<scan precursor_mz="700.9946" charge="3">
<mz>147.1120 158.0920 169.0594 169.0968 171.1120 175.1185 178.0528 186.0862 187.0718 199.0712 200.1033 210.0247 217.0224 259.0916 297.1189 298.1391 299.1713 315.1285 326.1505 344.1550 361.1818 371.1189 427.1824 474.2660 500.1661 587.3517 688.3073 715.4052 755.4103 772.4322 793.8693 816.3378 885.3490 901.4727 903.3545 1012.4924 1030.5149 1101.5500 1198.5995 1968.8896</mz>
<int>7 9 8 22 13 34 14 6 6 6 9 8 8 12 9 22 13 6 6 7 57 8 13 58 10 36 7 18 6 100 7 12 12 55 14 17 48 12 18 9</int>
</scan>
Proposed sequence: VAQSDGEESPAEEGQLLGER - almost certain
PTMs: none | Share of listed intensity explained: 88% | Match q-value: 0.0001 | Protein match: Protein transport protein Sec31A (Sec31a, Q9Z2Q1) | Position in protein: 523-542 | Protein's organism: Rattus norvegicus | Order not fixed by the main ion series: V1-A2, S4-E8, G18-E19
Peak annotations: y1-NH3 (158.0920) | internal GE-H2O (169.0594) | internal PA (169.0968) | b2 (171.1120) | y1 (175.1185) | internal GQ (186.0862) | internal GE (187.0718) | internal AQ (200.1033) | internal EE (259.0916) | internal EGQ-H2O (297.1189) | internal PAE (298.1391) | b3 (299.1713) | internal EGQ (315.1285) | y3-NH3 (344.1550) | y3 (361.1818) | internal PAEE (427.1824) | y4 (474.2660) | y5 (587.3517) | y6 (715.4052) | y7-NH3 (755.4103) | y7 (772.4322) | b8 (816.3378) | b9-H2O (885.3490) | y8 (901.4727) | b9 (903.3545) | y9-H2O (1012.4924) | y9 (1030.5149) | y10 (1101.5500) | y11 (1198.5995)

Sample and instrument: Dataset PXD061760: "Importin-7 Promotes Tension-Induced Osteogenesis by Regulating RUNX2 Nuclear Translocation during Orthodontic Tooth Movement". Organism(s): Rattus norvegicus. Recorded for this sample: material: bone marrow mesenchymal stem cells (lysate); pull-down: anti-IPO7 antibody; extract: immunoprecipitate. The protein sample was treated with trypsin for digestion. Instrument = Q Exactive. Fragment peaks have been charge-reduced to 1+ wherever their charge could be determined.